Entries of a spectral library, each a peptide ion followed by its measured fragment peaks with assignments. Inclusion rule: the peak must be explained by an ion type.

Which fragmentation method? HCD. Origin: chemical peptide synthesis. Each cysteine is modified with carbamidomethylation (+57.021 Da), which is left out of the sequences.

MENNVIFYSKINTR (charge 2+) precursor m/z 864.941
[175.118]=107 y1,[229.092]=123 internal-NN,[233.095]=65 a2
[261.090]=168 b2,[328.162]=147 internal-NNV,[375.133]=121 b3
[390.210]=132 y3,[457.203]=73 internal-ENNV,[461.184]=67 a4
[489.177]=275 b4,[503.293]=80 y4,[560.252]=162 a5
[588.244]=269 b5,[631.383]=75 y5,[718.418]=226 y6
[856.417]=64 p-17^2+,[881.481]=443 y7,[1028.554]=847 y8
[1141.637]=999 y9,[1240.718]=103 y10
Estimated confidence: near certain, 99%

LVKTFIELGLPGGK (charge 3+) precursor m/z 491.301
[120.081]=42 imm. F,[129.102]=158 y1-18,[147.113]=37 y1
[155.082]=32 internal-PG,[179.608]=27 y4^2+,[185.165]=110 a2
[186.124]=34 y2-18,[204.134]=104 y2,[212.103]=56 internal-PGG
[213.160]=30 b2,[215.139]=40 internal-IE-28,[221.129]=23 internal-TF-28
[243.133]=29 internal-IE,[249.123]=48 internal-TF,[261.156]=174 y3
[340.198]=75 y4-18,[358.209]=999 y4,[362.207]=31 internal-TFI
[442.302]=26 b4,[471.295]=43 y5,[528.314]=209 y6
[561.376]=29 a5,[571.361]=43 b5-18,[589.372]=53 b5
[641.399]=88 y7,[702.458]=25 b6,[752.428]=20 y8-18
[770.438]=32 y8,[831.496]=27 b7
Estimated confidence: near certain, 99%

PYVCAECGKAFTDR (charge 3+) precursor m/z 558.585
[133.043]=108 imm. C(cam),[136.076]=207 imm. Y,[175.119]=248 y1
[186.124]=56 internal-GK,[204.080]=71 internal-CA-28,[232.075]=85 internal-CA
[233.129]=918 a2,[235.144]=161 internal-YV-28,[260.107]=117 internal-VC
[261.124]=575 b2,[263.139]=58 internal-YV,[331.144]=55 internal-VCA
[346.155]=49 internal-CGK,[360.193]=103 b3,[361.118]=130 internal-CAE
[391.194]=93 y3,[423.168]=55 internal-YVC,[477.727]=156 y8^2+
[533.244]=62 y9-18^2+,[538.263]=257 y4,[542.245]=82 y9^2+
[577.766]=254 y10^2+,[609.299]=492 y5,[648.779]=64 y11-18^2+
[649.271]=125 y11-17^2+,[657.783]=999 y11^2+,[707.317]=860 y12^2+
[737.396]=71 y6,[788.848]=440 y13^2+,[794.417]=235 y7
[954.447]=250 y8,[1083.488]=170 y9,[1154.525]=216 y10
[1314.552]=92 y11
Estimated confidence: near certain, 99%

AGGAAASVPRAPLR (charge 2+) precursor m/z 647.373
[175.119]=928 y1,[186.087]=522 b3,[229.130]=363 a4
[257.125]=583 b4,[300.167]=245 a5,[328.162]=357 b5
[385.257]=150 y3,[399.198]=119 b6,[456.292]=178 y4
[468.220]=104 b7-18,[519.314]=104 y10^2+,[583.347]=101 y12^2+
[611.853]=128 y13^2+,[638.374]=204 p-18^2+,[638.867]=144 p-17^2+
[692.420]=999 y6-17,[709.449]=148 y6,[791.487]=175 y7-17
[878.521]=478 y8-17,[895.542]=101 y8,[949.560]=395 y9-17
[1020.598]=254 y10-17,[1091.632]=442 y11-17,[1119.632]=207 b13
Estimated confidence: near certain, 99%

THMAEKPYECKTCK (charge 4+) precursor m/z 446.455
[110.070]=99 imm. H,[129.102]=639 y1-18,[233.129]=122 internal-PY-28
[239.114]=453 b2,[261.123]=73 internal-PY,[307.143]=63 y2
[348.661]=276 y5^2+,[362.497]=352 y8^3+,[370.156]=194 b3
[390.168]=63 internal-PYE,[408.188]=190 y3,[421.194]=319 y13^4+
[421.443]=337 y13^4+ isotope,[441.187]=141 b4,[441.947]=187 p-18^4+
[442.199]=210 p-17^4+,[442.447]=254 p-17^4+ isotope,[471.888]=86 y11^3+
[494.713]=138 y7^2+,[515.568]=357 y12^3+,[534.243]=63 y8-18^2+
[543.241]=999 y8^2+,[561.251]=210 y13^3+,[570.231]=262 b5
[607.286]=105 y9^2+,[671.809]=87 y10^2+,[696.320]=83 y5
[707.330]=219 y11^2+,[825.359]=96 y6,[988.424]=64 y7
Estimated confidence: near certain, 99%

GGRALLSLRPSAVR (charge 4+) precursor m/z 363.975
[173.129]=50 internal-LS-28,[175.119]=59 y1,[201.124]=23 internal-LS
[228.140]=25 b5^2+,[271.151]=32 b3,[314.194]=35 a4
[342.188]=65 b4,[343.211]=42 y6^2+,[357.225]=20 internal-SLR
[359.474]=13 p-18^4+,[399.751]=137 y7^2+,[427.278]=119 a5
[434.262]=24 y8-18^2+,[443.267]=999 y8^2+,[455.273]=244 b5
[465.957]=16 y13^3+,[490.803]=74 y9-18^2+,[499.809]=251 y9^2+
[529.310]=107 y5,[540.363]=14 a6,[568.360]=23 b6
[668.384]=24 y6-17
Estimated confidence: near certain, 99%